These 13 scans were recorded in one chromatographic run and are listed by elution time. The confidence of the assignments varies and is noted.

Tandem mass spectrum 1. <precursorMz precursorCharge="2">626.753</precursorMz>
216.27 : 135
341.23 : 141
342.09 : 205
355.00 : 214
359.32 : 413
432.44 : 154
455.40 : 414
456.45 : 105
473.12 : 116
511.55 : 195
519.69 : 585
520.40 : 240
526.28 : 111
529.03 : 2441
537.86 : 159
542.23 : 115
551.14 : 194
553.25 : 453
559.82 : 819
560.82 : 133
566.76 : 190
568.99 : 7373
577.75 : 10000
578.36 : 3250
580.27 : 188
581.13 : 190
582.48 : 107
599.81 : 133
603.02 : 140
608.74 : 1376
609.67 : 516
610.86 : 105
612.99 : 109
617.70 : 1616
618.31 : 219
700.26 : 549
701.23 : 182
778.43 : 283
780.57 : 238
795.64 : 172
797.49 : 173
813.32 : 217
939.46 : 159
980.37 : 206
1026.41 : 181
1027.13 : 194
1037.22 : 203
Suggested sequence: KSGS(+79.97)ISSS(+79.97)PSR
Assignment confidence: 80%
Runners-up: KS(+79.97)GSISSS(+79.97)PSR - 5%; something else - 15%
The peaks do not settle the modification site.
Neutral mass: 1251.491 Da
Ion assignments, taking the likeliest candidate: 359.32: y3 | 455.40: b5-H3PO4 | 456.45: b5-H3PO4 13C | 542.23: b6-H3PO4 | 553.25: b5 | 577.75: p-H3PO4(2+) | 617.70: p-H2O(2+) | 700.26: y6 | 701.23: y6 13C | 813.32: y7 | 939.46: y9-H3PO4 | 1026.41: y10-H3PO4

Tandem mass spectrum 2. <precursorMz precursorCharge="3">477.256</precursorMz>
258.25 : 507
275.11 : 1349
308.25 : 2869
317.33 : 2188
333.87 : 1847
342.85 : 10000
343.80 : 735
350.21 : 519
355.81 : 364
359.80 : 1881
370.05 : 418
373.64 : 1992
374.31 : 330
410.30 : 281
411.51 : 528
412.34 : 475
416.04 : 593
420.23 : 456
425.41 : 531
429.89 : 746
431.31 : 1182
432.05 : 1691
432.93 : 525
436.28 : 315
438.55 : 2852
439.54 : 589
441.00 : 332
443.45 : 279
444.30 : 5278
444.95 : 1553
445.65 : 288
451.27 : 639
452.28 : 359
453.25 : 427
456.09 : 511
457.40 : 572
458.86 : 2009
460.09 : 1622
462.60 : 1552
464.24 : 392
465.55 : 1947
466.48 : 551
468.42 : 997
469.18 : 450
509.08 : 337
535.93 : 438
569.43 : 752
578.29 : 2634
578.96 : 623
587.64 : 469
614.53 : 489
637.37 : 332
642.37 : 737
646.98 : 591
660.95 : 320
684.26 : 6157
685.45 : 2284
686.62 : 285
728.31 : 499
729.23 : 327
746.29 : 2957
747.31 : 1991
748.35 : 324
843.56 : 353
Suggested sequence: HHSSSPLPGAKPSK
Assignment confidence: 99%
Runners-up: -
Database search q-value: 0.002; Neutral mass: 1428.746 Da
Ion assignments: 275.11: b2 | 317.33: b6(2+) | 342.85: y7(2+) | 373.64: b7(2+) | 578.29: y12(2+) | 684.26: y7 | 685.45: y7 13C | 746.29: b7

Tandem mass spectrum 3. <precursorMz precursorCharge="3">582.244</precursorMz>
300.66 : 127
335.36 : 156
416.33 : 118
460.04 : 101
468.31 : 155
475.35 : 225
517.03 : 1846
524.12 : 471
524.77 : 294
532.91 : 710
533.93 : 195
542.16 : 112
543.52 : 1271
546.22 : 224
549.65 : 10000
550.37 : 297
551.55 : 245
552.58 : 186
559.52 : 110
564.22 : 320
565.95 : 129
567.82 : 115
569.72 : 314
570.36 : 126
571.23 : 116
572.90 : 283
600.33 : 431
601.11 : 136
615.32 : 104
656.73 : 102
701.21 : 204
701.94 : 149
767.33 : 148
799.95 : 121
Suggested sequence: KSQSDS(+79.97)PPAS(+79.97)PSPTAK
Assignment confidence: 85%
Runners-up: KSQS(+79.97)DSPPAS(+79.97)PSPTAK - 5%
The peaks do not settle the modification site.
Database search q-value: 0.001; Neutral mass: 1743.710 Da
Ion assignments, taking the likeliest candidate: 517.03: y10(2+) | 524.12: b10-H3PO4(2+) | 546.22: b5 | 549.65: p-H3PO4(3+) | 564.22: b10-H2O(2+) | 572.90: b11-H3PO4(2+) | 701.21: y13(2+)

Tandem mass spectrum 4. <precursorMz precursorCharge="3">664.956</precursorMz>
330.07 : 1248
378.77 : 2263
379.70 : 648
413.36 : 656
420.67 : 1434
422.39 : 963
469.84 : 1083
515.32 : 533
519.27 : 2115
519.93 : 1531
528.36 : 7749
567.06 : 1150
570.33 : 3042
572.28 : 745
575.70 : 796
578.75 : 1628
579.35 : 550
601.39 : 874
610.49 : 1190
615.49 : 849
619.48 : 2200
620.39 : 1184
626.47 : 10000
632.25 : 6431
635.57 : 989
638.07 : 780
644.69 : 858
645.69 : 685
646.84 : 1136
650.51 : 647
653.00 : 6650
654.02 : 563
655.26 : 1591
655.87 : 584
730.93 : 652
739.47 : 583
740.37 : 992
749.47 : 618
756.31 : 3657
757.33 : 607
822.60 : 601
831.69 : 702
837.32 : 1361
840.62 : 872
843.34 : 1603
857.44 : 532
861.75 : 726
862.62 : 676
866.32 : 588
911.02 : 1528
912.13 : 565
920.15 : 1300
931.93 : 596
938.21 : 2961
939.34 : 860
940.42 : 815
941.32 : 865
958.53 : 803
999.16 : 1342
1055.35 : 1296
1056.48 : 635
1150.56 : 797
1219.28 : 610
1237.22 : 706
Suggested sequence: TAS(+79.97)RPEDTPDSPSGPSSPK
Assignment confidence: 90%
Runners-up: T(+79.97)ASRPEDTPDSPSGPSSPK - 5%
The peaks do not settle the modification site.
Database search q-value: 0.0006; Neutral mass: 1991.846 Da
Ion assignments, taking the likeliest candidate: 330.07: y7(2+) | 378.77: y8(2+) | 420.67: b8-H3PO4(2+) | 422.39: y9(2+) | 515.32: y5 | 519.27: y11-H2O(2+) | 528.36: y11(2+) | 570.33: b11-H3PO4(2+) | 572.28: y6 | 575.70: b10(2+) | 578.75: y12(2+) | 619.48: b11(2+) | 632.25: p-H3PO4(3+) | 749.47: y15(2+) | 756.31: y8 | 757.33: y8 13C | 831.69: b16(2+) | 837.32: b7 | 843.34: y9 | 861.75: y17-H3PO4(2+) | 866.32: b17-H2O(2+) | 911.02: y17(2+) | 920.15: b8-H2O | 938.21: b8 | 939.34: b8 13C | 941.32: y10-NH3 | 958.53: y10 | 1055.35: y11 | 1056.48: y11 13C | 1150.56: b10 | 1237.22: b11

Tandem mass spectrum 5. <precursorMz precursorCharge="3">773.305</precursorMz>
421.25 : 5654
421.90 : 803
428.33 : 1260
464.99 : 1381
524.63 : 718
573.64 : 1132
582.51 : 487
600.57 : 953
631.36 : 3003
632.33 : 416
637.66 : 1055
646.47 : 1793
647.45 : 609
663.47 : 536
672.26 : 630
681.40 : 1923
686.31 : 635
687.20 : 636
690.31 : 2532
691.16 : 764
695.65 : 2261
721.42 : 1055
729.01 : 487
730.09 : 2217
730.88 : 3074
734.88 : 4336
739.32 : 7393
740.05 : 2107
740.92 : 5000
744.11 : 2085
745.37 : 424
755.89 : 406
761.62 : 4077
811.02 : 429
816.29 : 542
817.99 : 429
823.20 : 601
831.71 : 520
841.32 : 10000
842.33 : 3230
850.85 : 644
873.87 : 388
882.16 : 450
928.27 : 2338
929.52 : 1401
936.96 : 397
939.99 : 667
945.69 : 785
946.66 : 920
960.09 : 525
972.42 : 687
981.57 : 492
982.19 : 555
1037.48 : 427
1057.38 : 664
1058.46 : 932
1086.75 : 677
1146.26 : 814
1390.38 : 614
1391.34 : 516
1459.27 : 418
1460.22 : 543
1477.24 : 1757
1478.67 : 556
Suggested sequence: SGS(+79.97)EDEM(+15.99)KDADESPGSGDAPLK
Assignment confidence: 50%
Runners-up: S(+79.97)GSEDEM(+15.99)KDADESPGSGDAPLK - 50%
The peaks do not settle the modification site.
Neutral mass: 2316.893 Da
Ion assignments, taking the likeliest candidate: 421.25: y9(2+) | 428.33: y4 | 464.99: y10(2+) | 524.63: b10-H3PO4(2+) | 573.64: b10(2+) | 631.36: b11(2+) | 646.47: b12-H3PO4(2+) | 687.20: y7 | 690.31: b13-H3PO4(2+) | 695.65: b12(2+) | 730.09: b13-H2O(2+) | 734.88: y15-H2O(2+) | 739.32: b13(2+) | 740.92: p-H3PO4(3+) | 744.11: y8 or y15(2+) | 811.02: b16-H3PO4(2+) | 816.29: b15(2+) | 823.20: y9-H2O | 841.32: y9 | 842.33: y9 13C | 928.27: y10 | 945.69: b18(2+) | 960.09: b8 | 1037.48: b21-H3PO4(2+) | 1057.38: y11 | 1146.26: b10 | 1390.38: b12 | 1391.34: b12 13C | 1459.27: b13-H2O | 1477.24: b13

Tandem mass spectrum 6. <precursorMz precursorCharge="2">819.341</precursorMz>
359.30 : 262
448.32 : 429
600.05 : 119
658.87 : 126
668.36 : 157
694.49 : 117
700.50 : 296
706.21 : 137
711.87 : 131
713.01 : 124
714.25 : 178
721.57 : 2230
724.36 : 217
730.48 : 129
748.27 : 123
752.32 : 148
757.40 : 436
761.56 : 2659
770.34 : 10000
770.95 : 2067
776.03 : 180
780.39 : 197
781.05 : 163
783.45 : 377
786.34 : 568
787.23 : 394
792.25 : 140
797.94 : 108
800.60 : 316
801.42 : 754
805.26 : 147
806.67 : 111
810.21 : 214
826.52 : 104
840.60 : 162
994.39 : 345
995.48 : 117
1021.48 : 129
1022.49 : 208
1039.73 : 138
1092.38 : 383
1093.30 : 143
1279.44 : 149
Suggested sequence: KSYS(+79.97)PAS(+79.97)GPPFSPR
Assignment confidence: 85%
Runners-up: KS(+79.97)YSPAS(+79.97)GPPFSPR - 10%
The peaks do not settle the modification site.
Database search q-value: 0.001; Neutral mass: 1636.667 Da
Ion assignments, taking the likeliest candidate: 359.30: y3 | 448.32: b4-H3PO4 | 700.50: y6 | 757.40: y7 | 770.34: p-H3PO4(2+) | 783.45: b7-H3PO4 | 810.21: p-H2O(2+) | 994.39: y10-H3PO4 | 1092.38: y10 | 1093.30: y10 13C

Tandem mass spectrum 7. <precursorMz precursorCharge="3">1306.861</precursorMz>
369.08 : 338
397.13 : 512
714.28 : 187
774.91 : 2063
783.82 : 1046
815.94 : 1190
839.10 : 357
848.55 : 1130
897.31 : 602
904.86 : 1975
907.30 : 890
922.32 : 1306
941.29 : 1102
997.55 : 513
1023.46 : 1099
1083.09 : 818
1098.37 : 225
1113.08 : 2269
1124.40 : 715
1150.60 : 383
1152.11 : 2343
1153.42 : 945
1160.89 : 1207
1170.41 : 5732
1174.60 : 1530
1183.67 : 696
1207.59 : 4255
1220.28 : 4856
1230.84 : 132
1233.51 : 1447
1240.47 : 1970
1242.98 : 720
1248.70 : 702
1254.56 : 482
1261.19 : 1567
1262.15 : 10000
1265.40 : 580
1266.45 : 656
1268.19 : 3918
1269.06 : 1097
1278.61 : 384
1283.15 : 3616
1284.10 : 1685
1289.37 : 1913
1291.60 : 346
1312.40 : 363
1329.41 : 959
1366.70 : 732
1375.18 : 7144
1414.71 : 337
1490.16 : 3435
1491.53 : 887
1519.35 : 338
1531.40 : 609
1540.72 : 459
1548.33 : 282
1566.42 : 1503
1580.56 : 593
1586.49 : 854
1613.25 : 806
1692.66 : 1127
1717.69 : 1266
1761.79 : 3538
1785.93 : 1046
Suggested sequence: (-17.03)-QADVADQQTTELPAENGETENQS(+79.97)PASEEEKEAKS(+79.97)D
Assignment confidence: 40%
Runners-up: (-17.03)-QADVADQQTTELPAENGETENQS(+79.97)PAS(+79.97)EEEKEAKSD - 35%; (-17.03)-QADVADQQTTELPAENGETENQSPAS(+79.97)EEEKEAKS(+79.97)D - 15%
The peaks do not settle the modification site.
Neutral mass: 3917.561 Da
Ion assignments, taking the likeliest candidate: 369.08: a4 | 397.13: b4 | 783.82: y13(2+) | 839.10: b8 | 904.86: y15(2+) | 922.32: b9-H2O | 941.29: b18(2+) | 1023.46: b10-H2O | 1113.08: b21(2+) or y19(2+) | 1153.42: b11-NH3 | 1160.89: y20-H2O(2+) | 1170.41: b11 | 1265.40: b12-H2O | 1266.45: b12-NH3 | 1375.18: y24(2+) | 1490.16: y26(2+) | 1491.53: y27-H3PO4(2+) | 1531.40: y27-H2O(2+) | 1540.72: y27(2+) | 1548.33: y13-H2O | 1566.42: y13 | 1580.56: b15 | 1761.79: y31(2+)

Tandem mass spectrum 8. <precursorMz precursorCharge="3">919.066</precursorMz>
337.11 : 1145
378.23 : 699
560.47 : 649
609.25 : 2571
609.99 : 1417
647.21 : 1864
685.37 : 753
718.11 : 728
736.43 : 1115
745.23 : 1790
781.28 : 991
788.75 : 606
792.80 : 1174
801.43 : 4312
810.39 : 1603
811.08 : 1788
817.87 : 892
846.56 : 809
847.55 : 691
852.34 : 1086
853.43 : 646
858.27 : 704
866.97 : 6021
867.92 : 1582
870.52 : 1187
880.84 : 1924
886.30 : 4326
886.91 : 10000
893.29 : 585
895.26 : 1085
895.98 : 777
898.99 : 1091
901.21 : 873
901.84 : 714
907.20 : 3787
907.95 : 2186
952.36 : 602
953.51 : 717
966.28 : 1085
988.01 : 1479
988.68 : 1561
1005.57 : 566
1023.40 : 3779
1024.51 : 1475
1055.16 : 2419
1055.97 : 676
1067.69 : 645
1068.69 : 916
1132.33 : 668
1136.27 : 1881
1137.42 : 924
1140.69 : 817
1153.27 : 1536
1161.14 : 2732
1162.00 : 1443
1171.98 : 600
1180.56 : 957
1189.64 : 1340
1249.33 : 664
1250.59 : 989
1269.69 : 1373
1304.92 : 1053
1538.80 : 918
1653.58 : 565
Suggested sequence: (-17.03)-QRS(+79.97)PDAERVDSTTLLGNAC(+57.02)QDC(+57.02)AK
Assignment confidence: 99%
Runners-up: -
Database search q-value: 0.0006; Neutral mass: 2754.176 Da
Ion assignments: 337.11: b3-H3PO4 | 378.23: y3 | 560.47: b10-H3PO4(2+) | 609.25: b10(2+) | 647.21: b5 | 718.11: b6 | 781.28: y6 | 801.43: b14-H2O(2+) | 810.39: b14(2+) | 817.87: b15-H3PO4(2+) | 846.56: b16-H3PO4(2+) | 852.34: y7 | 853.43: y7 13C | 866.97: b15(2+) | 870.52: b23(3+) | 886.30: p-H3PO4(3+) | 895.26: b16(2+) | 952.36: b17(2+) | 966.28: y8 | 988.01: b18(2+) | 1005.57: y9-H2O | 1023.40: y9 | 1024.51: y9 13C | 1055.16: y19(2+) | 1132.33: b20(2+) | 1136.27: y10 | 1137.42: y10 13C | 1140.69: b21-H3PO4(2+) | 1161.14: y21(2+) | 1180.56: b21-H2O(2+) | 1189.64: b21(2+) | 1249.33: y11 | 1269.69: b22(2+) | 1304.92: b23(2+) | 1538.80: y14 | 1653.58: y15

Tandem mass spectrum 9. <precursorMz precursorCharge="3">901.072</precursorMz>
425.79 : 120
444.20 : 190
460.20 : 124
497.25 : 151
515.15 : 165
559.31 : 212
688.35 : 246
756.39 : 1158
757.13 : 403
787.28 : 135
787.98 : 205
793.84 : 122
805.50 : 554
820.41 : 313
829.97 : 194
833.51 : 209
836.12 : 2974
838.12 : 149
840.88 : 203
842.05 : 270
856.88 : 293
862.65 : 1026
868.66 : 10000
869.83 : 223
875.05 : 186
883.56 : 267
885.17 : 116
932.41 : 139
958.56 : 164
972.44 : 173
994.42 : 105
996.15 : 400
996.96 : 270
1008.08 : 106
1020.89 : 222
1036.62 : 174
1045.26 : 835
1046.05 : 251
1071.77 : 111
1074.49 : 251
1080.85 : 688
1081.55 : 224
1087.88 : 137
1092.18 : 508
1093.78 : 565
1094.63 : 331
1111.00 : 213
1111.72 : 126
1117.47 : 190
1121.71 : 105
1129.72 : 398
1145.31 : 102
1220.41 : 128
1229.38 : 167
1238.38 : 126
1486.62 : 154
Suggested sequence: SGVAEAPGGS(+79.97)KAPS(+79.97)IDGKEDLDLAEK
Assignment confidence: 90%
Runners-up: -
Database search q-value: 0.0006; Neutral mass: 2700.194 Da
Ion assignments: 559.31: y10(2+) | 688.35: y6 | 756.39: y14-H3PO4(2+) | 805.50: y14(2+) | 836.12: b18-H3PO4(2+) | 840.88: y15(2+) | 868.66: p-H3PO4(3+) | 1045.26: y20-H3PO4(2+) or y19(2+) | 1074.49: b12-H2O | 1080.85: y21-H3PO4(2+) | 1486.62: b16-H3PO4

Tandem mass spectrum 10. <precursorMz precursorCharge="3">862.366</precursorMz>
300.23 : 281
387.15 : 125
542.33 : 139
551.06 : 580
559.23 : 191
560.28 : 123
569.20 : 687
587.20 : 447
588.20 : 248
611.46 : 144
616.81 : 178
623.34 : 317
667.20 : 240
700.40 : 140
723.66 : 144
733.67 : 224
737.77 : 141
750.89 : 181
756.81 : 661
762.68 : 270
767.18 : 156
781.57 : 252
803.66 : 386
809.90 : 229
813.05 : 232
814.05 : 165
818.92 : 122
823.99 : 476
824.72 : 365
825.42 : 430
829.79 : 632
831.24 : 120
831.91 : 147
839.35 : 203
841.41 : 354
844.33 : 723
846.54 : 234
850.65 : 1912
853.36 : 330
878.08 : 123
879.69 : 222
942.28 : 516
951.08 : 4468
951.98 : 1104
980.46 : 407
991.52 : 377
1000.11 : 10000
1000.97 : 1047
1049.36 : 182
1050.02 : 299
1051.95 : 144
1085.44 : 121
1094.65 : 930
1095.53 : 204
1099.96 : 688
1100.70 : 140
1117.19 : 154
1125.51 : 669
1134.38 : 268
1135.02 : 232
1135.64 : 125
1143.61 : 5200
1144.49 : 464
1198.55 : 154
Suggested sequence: IWSTVPT(+79.97)DEEDEMEEATNRPR
Assignment confidence: 85%
Runners-up: something else - 15%
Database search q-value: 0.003; Neutral mass: 2584.076 Da
Ion assignments: 300.23: b2 | 587.20: b5 | 825.42: y7-H2O | 951.08: y16-H3PO4(2+) or y15(2+) | 980.46: b8 | 1000.11: y16(2+) | 1094.65: y19-H3PO4(2+) | 1099.96: y18(2+) | 1143.61: y19(2+)

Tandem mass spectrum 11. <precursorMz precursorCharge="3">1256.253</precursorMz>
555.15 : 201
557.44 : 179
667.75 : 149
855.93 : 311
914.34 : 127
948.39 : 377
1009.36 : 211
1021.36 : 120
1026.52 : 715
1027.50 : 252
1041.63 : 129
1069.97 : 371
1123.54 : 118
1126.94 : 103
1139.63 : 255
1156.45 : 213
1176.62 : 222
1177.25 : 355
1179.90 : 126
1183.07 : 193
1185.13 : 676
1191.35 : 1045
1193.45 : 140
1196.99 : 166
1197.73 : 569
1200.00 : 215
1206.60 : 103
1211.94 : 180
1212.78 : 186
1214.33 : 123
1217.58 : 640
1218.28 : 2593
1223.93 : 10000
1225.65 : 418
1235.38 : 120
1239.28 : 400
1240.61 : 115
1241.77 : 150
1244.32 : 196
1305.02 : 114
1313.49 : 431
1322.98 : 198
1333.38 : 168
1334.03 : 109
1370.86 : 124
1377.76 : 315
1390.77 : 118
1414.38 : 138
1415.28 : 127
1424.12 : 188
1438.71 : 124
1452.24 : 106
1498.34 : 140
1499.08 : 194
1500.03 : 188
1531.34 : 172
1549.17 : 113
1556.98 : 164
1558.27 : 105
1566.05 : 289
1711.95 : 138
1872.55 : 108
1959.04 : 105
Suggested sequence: ANQSRPNS(+79.97)S(+79.97)ALETLGGEALTNGGLELPSSVTPSHSK
Assignment confidence: 40%
Runners-up: ANQS(+79.97)RPNSS(+79.97)ALETLGGEALTNGGLELPSSVTPSHSK - 20%; ANQS(+79.97)RPNS(+79.97)SALETLGGEALTNGGLELPSSVTPSHSK - 15%; ANQSRPNS(+79.97)SALET(+79.97)LGGEALTNGGLELPSSVTPSHSK - 5%; something else - 20%
The peaks do not settle the modification site.
Neutral mass: 3765.737 Da
Ion assignments, taking the likeliest candidate: 555.15: y5 | 855.93: y17(2+) | 948.39: y19(2+) | 1009.36: y10-NH3 | 1026.52: y10 | 1027.50: y10 13C | 1069.97: y22(2+) | 1139.63: y11 | 1176.62: y24(2+) | 1200.00: y35-H3PO4(3+) | 1223.93: p-H3PO4(3+)

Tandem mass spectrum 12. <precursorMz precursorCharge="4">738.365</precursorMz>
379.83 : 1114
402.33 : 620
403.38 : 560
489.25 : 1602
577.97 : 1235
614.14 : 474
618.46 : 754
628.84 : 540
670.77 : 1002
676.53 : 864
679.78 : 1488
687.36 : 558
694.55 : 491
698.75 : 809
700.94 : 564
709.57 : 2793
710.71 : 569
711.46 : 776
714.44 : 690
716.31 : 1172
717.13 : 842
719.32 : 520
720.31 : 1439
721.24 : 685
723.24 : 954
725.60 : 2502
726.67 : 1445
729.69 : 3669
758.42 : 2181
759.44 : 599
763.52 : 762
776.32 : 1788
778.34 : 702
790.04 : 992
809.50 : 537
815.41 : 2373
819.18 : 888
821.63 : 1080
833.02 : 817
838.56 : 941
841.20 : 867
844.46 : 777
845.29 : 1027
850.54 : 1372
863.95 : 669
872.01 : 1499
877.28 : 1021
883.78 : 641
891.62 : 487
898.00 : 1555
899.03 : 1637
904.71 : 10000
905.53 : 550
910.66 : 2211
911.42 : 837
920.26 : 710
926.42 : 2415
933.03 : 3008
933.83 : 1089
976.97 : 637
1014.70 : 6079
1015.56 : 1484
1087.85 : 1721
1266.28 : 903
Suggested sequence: NKPLS(+79.97)PIKLT(+79.97)PTSVLDYFGTESVQR
Assignment confidence: 85%
Runners-up: NKPLS(+79.97)PIKLTPTS(+79.97)VLDYFGTESVQR - 5%; NKPLS(+79.97)PIKLTPT(+79.97)SVLDYFGTESVQR - 5%
The peaks do not settle the modification site.
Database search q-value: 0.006; Neutral mass: 2949.431 Da
Ion assignments, taking the likeliest candidate: 402.33: y3 | 489.25: y4 | 577.97: b10-H3PO4(2+) | 618.46: y5 | 719.32: y6 | 758.42: y7-H2O | 776.32: y7 | 819.18: b14(2+) | 821.63: b21(3+) | 891.62: y16-H3PO4(2+) | 926.42: b24(3+) | 933.03: b16(2+) | 1014.70: b17(2+) | 1266.28: b22-H2O(2+)

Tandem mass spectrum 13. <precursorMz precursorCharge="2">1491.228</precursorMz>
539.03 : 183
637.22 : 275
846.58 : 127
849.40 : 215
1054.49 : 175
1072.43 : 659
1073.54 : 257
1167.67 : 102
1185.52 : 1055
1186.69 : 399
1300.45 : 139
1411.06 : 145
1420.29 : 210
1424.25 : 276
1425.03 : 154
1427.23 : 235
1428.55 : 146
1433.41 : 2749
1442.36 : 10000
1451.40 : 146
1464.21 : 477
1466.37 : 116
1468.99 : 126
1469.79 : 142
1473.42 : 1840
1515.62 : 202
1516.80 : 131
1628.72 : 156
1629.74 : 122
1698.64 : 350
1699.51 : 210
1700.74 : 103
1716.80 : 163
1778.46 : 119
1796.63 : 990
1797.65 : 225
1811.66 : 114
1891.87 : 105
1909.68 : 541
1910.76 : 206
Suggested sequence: TRS(+79.97)PDVISSASTALSQDIPEIASEALSR
Assignment confidence: 80%
Runners-up: T(+79.97)RSPDVISSASTALSQDIPEIASEALSR - 5%; something else - 15%
The peaks do not settle the modification site.
Neutral mass: 2980.441 Da
Ion assignments, taking the likeliest candidate: 539.03: b5-H3PO4 | 637.22: b5 | 849.40: b7 | 1072.43: y10 | 1073.54: y10 13C | 1185.52: y11 | 1186.69: y11 13C | 1442.36: p-H3PO4(2+) | 1515.62: y14 | 1516.80: y14 13C | 1698.64: b17-H3PO4 | 1699.51: b17-H3PO4 13C | 1796.63: b17 | 1797.65: b17 13C | 1811.66: b18-H3PO4 | 1909.68: b18 | 1910.76: b18 13C

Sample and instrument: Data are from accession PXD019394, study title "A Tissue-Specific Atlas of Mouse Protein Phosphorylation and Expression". Species of origin: Mus musculus. Sample details: run type: fraction series; material: testis; extract: phosphopeptides, SCX-IMAC enrichment; fraction: 7. Digested with trypsin. Run on LTQ Orbitrap, fragmented with CID. The fragment scans are low resolution (about ±0.5 m/z).